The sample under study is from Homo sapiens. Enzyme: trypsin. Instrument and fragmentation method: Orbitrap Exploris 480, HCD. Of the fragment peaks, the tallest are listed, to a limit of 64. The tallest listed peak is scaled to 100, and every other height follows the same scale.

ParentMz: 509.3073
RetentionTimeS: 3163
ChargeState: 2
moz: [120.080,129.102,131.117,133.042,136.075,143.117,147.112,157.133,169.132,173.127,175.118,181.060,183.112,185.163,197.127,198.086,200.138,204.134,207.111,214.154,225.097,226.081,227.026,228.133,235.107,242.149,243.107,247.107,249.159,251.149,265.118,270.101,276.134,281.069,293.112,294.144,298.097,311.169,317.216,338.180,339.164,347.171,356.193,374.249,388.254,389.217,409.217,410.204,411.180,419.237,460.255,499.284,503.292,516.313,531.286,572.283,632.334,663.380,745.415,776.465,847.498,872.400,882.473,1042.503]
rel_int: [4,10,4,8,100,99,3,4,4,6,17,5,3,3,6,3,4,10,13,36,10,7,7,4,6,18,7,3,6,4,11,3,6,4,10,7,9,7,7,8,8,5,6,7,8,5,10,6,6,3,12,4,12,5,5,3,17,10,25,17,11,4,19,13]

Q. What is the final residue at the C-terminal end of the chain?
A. Lysine, written K.

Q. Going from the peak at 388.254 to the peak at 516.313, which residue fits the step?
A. The match is glutamine (Q): gap 128.059, residue mass 128.059.

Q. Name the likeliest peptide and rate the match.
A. [+57.0215]-LALFQAIGK
ID confidence: probable

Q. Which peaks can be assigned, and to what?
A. 147.11: y1, 204.13: y2, 317.22: y3, 388.25: y4, 516.31: y5, 663.38: y6, 776.47: y7, 847.50: y8, 242.15: b2, 129.10: y1-H2O, 499.28: y5-NH3, 143.12: a1, 214.15: a2, 347.17: internal FQA, 389.22: internal LFQ, 460.26: internal ALFQ, 120.08: imm(F)

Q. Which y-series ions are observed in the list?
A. y1, y2, y3, y4, y5, y6, y7 and y8.

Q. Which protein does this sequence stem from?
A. Epiplakin (EPPK1, P58107), residues 131 to 139.

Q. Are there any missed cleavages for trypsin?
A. No missed cleavages.